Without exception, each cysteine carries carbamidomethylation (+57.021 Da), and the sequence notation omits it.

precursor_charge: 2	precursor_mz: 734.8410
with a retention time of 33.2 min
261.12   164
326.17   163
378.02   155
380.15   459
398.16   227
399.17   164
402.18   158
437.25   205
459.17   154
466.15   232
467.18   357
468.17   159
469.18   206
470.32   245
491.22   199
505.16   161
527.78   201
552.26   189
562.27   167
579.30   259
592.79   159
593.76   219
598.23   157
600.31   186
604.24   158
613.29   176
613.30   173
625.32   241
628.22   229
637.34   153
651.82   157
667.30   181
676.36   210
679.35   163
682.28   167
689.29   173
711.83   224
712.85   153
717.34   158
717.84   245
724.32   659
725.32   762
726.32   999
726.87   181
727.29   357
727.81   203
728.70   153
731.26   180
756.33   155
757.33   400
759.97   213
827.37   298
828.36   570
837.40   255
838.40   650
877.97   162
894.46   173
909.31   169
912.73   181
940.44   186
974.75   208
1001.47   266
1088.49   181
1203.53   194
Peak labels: none
Peptide candidates: no confident match
Precursor neutral mass: 1467.667 Da

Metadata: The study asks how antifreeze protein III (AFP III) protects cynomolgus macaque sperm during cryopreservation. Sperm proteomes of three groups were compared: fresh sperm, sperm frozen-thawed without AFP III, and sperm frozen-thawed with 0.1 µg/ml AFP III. Peptides were generated by digestion with trypsin. Spectra were acquired on timsTOF Pro.